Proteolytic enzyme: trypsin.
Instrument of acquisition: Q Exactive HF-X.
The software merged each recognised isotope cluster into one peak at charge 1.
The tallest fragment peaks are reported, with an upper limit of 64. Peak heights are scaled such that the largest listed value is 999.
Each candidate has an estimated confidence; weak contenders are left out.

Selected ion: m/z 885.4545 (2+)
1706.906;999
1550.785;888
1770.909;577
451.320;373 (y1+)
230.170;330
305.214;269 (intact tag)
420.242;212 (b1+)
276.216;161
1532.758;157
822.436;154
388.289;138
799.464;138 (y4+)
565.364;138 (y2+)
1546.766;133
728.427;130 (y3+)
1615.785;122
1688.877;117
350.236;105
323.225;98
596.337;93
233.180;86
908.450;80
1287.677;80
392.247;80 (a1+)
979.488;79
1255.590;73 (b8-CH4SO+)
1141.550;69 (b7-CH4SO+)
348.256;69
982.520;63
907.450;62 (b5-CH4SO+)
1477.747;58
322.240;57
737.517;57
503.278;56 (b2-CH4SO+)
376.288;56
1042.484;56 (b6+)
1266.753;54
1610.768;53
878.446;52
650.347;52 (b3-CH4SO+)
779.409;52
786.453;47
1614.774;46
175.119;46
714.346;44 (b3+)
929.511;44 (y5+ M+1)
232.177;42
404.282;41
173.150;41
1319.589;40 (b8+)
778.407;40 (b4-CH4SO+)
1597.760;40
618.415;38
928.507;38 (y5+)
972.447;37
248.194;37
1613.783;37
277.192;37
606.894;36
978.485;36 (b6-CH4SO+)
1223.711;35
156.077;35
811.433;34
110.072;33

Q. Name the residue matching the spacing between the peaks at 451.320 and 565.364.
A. Peak-to-peak difference 114.044; matches asparagine (N), residue mass 114.043.

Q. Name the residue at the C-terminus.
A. It is lysine (K).

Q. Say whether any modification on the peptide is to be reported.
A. Yes. To report: a TMTpro tag on the N-terminus, oxidation on M2 and a TMTpro tag on K9.

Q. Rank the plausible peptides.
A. [TMTpro]-DM[Oxidation]FQEAYNK[TMTpro]
Chance of being right: 0.99

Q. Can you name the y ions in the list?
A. y1, y2, y3, y4 and y5.